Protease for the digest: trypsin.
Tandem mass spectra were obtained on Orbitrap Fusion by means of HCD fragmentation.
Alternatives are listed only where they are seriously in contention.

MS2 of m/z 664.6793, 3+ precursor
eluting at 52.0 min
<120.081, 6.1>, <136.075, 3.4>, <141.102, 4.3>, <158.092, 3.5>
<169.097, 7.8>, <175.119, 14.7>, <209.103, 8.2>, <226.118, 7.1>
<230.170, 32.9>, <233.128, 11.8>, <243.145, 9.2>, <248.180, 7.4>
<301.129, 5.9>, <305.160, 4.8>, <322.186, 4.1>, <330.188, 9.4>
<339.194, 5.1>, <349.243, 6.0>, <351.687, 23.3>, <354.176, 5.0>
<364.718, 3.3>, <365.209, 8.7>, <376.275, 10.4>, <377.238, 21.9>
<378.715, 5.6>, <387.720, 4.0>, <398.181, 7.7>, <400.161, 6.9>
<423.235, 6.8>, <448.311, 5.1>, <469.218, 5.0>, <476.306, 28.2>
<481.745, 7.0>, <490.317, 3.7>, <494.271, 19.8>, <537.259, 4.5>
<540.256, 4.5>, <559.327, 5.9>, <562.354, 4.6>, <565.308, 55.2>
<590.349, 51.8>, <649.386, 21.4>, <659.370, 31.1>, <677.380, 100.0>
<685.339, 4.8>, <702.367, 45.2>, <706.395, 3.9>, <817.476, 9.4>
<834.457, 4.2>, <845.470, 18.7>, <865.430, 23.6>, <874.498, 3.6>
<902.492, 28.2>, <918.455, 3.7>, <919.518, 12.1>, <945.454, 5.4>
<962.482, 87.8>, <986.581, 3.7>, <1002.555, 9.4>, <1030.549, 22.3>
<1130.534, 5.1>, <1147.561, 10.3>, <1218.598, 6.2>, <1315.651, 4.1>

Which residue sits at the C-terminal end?
Arginine, i.e. R.

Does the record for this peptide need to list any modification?
Yes. To report: a TMT 6/10/11-plex tag on the N-terminus.

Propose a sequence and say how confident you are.
  (tmt)-FVNSPAGQPYHAATFR (99%)

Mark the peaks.
imm. F (120.081); imm. Y (136.075); PA-CO internal (141.102); y1-NH3 (158.092); PA internal (169.097); y1 (175.119); HA internal (209.103); QP internal (226.118); whole tag (230.170); YH internal (301.129); y2-NH3 (305.160); y2 (322.186); a1 (349.243); y6²⁺ (351.687); PAGQ internal (354.176); b1 (377.238); PYH internal (398.181); y3 (423.235); a2 (448.311); PYHA internal (469.218); b2 (476.306); y8²⁺ (481.745); y4 (494.271); y9-NH3²⁺ (537.259); PYHAA internal (540.256); a3 (562.354); y5 (565.308); b3 (590.349); a4 (649.386); b4-H2O (659.370); b4 (677.380); y6-NH3 (685.339); y6 (702.367); a6 (817.476); b6 (845.470); y7 (865.430); a7 (874.498); b7 (902.492); y8-NH3 (945.454); y8 (962.482); a8 (1002.555); b8 (1030.549); y10-NH3 (1130.534); y10 (1147.561); y11 (1218.598); y12 (1315.651)

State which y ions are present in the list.
y1, y2, y3, y4, y5, y6, y7, y8, y10, y11 and y12.

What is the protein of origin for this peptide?
Neurexin 1 (Nrx-1, Q3KN41), residues 972 to 987 (shared; other genes: 1).

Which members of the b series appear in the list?
b1, b2, b3, b4, b6, b7 and b8.

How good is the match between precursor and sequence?
The theoretical value, m/z 664.6812, yields a relative error of -2.8 ppm.